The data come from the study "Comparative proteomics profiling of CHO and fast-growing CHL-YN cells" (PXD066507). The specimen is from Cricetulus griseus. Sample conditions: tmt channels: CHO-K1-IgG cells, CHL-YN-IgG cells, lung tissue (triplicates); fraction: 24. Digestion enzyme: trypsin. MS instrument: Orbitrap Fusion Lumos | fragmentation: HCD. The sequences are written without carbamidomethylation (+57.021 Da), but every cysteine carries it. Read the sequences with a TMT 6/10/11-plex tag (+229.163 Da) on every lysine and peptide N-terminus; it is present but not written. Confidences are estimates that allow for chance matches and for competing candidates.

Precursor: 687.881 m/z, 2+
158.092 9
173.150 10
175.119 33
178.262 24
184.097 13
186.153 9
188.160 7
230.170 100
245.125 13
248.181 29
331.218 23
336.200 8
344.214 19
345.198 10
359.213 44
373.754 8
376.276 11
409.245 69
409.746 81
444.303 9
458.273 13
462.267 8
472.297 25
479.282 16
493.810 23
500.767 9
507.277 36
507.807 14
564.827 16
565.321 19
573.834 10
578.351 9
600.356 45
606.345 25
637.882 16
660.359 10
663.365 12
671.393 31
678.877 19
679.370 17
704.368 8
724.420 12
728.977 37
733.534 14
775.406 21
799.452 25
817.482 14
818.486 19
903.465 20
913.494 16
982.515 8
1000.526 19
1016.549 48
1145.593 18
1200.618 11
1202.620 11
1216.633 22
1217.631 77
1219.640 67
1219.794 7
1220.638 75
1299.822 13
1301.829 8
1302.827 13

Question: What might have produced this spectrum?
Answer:
1. ELQAQNSLSR (prob. 0.99)

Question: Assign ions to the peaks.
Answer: y1 +R (175.119) | y4 +SLS (462.267) | y6 +QN (704.368) | y7 +A (775.406) | y8 +Q (903.465) | y9 +L (1016.549) | b1 +E (359.213) | b2 +L (472.297) | b3 +Q (600.356) | b4 +A (671.393) | b5 +Q (799.452) | b6 +N (913.494) | b7 +S (1000.526) | y1-NH3 (158.092) | y2-NH3 (245.125) | b7-H2O (982.515) | a1 (331.218) | a2 (444.303) | precursor-H2O^2+ (678.877) | precursor-NH3^2+ (679.370) | intact tag (230.170)

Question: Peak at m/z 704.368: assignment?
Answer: The ion y6 accounts for m/z 704.368: the last 6 residues (QNSLSR), charge 1+.

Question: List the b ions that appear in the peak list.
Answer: b1, b2, b3, b4, b5, b6 and b7.

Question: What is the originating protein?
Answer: N-acetyl-D-glucosamine kinase (Nagk, A0A8C2L9W5), residues 292 to 301.

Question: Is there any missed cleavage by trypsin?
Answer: Missed cleavages: none.